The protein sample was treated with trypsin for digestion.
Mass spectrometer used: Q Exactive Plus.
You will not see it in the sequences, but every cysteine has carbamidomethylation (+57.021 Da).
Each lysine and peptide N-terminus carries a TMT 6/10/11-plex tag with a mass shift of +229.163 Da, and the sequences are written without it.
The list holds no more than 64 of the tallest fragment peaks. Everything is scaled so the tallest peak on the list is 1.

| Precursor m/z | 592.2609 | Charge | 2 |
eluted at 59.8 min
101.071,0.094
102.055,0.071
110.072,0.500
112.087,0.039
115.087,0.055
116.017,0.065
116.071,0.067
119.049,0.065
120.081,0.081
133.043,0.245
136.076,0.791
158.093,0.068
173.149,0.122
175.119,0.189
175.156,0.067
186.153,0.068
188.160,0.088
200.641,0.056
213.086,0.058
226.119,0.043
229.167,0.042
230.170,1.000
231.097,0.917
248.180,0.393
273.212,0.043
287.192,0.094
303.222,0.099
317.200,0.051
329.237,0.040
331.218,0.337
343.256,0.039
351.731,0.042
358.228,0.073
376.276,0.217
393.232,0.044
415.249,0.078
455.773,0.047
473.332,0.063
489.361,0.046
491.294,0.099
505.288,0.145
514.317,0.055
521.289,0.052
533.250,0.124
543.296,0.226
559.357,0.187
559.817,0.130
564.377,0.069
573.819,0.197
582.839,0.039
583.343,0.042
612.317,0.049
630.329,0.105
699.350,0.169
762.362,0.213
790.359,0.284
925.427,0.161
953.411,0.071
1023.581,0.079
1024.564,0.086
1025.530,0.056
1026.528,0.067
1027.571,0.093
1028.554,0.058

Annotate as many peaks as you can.
231.097 [y2]; 331.218 [b1]; 543.296 [b3]; 630.329 [b4]; 790.359 [b5]; 213.086 [y2-H2O]; 612.317 [b4-H2O]; 303.222 [a1]; 762.362 [a5]; 133.043 [C(cam) immonium]; 136.076 [Y immonium]; 230.170 [intact tag]

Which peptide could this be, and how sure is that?
TPDSCYPD
How sure: 0.98
Could also be: n/a

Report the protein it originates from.
Joining chain of multimeric IgA and IgM (A0A9L0RV55), residues 344 to 351; it is shared, with other genes numbering 8.

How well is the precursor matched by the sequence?
We calculate m/z 592.2606, so the error is +0.6 ppm.

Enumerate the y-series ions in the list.
y2.